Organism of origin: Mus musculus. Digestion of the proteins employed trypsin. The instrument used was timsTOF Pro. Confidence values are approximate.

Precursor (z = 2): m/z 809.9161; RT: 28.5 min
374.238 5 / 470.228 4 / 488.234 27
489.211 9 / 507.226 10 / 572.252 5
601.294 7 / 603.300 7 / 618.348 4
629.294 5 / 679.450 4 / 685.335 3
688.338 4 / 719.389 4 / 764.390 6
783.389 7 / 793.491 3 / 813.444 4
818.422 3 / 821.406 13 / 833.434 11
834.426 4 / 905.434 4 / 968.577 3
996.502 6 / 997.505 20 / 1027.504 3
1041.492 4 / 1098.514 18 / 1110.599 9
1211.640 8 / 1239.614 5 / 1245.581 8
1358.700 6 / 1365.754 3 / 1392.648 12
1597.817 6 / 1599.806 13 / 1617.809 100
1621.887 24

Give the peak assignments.
y4 = 488.234, y10 = 1098.514, y7 = 821.406, y12 = 1392.648, y11 = 1245.581, y6 = 764.390, y9 = 1041.492, y4-H2O = 470.228

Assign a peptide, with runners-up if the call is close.
LIFFGGYGYLPEDK [secure, 99%]

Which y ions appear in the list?
y4, y6, y7, y9, y10, y11 and y12.